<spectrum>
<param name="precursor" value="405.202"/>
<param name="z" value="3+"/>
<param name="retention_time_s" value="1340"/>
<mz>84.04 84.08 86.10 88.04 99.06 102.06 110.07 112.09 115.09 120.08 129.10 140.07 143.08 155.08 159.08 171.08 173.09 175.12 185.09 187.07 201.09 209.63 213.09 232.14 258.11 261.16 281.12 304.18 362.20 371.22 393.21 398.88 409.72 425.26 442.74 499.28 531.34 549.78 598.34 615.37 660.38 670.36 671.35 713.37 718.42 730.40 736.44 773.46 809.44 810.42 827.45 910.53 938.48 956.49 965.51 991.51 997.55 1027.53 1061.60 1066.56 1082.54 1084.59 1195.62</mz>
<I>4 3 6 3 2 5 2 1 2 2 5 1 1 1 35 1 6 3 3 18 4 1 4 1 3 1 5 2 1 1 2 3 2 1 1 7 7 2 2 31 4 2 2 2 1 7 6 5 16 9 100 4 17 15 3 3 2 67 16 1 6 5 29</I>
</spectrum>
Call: DAAEPDVQRGR, 0.99
Calculated mass: 1212.5847 Da
Backbone bonds with an ion: 8 of 10
From protein: Gasdermin-D (GSDMD, P57764)
Protein positions: 68-78
Residues the ladder does not order: V7-R9
Assignments: 175.12 = y1, 232.14 = y2, 615.37 = y5, 730.40 = y6, 827.45 = y7, 956.49 = y8, 1027.53 = y9, 549.78 = y10++, 187.07 = b2, 258.11 = b3, 371.22 = y3-NH3, 499.28 = y4-NH3, 598.34 = y5-NH3, 713.37 = y6-NH3, 809.44 = y7-H2O, 810.42 = y7-NH3, 938.48 = y8-H2O, 88.04 = a1, 159.08 = a2, 115.09 = AA-CO internal, 143.08 = AA internal, 173.09 = AE-CO internal, 185.09 = PD-CO internal, 201.09 = AE internal, 213.09 = PD internal, 84.04 = immonium E-H2O, 102.06 = immonium E, 112.09 = immonium R-NH3

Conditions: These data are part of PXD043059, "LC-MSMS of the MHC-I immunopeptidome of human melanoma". Species of origin: Homo sapiens. Recorded for this sample: extract: MHC class I immunoprecipitated peptides. The peptides under study were measured in the absence of a protease digestion step. Tandem mass spectra were obtained on orbitrap.